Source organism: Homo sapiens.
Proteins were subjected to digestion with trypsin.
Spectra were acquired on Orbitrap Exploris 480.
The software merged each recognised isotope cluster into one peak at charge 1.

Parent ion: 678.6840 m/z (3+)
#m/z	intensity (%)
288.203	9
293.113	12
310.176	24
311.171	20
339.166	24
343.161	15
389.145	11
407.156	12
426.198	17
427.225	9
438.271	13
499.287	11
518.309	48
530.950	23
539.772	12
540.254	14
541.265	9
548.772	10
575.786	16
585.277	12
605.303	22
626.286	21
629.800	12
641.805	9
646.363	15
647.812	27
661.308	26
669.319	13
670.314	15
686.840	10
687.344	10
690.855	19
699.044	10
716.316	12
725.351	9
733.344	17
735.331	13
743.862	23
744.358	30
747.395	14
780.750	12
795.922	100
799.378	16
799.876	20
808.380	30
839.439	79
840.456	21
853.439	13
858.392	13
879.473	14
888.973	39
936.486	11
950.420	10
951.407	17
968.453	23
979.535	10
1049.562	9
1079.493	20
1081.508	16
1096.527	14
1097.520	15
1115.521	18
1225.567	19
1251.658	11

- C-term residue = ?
  K, lysine.

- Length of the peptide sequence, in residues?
  Its length is 17 residues.

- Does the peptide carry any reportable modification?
  No modifications to list.

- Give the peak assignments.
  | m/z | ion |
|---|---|
| 339.17 | b3-18 |
| 426.20 | b4-18 |
| 541.27 | b5 |
| 690.86 | y11(2+) |
| 747.40 | y12(2+) |
| 795.92 | y13(2+) |
| 839.44 | y14(2+) |
| 888.97 | y15(2+) |
| 936.49 | y7 |
| 968.45 | b9-17 |
| 1049.56 | y8 |
| 1251.66 | y10 |

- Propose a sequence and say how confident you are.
  EQVSPLETTLEKFQQEK
Probability: 0.99
Not ruled out: none close

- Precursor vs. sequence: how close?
  theoretical_mz=678.6845; error=-0.8 ppm.

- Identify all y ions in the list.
  y7, y8, y10, y11, y12, y13, y14 and y15.

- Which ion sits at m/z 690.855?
  m/z 690.855 is due to y11(2+), that is, the last 11 residues (ETTLEKFQQEK), charge 2+.

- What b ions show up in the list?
  b5.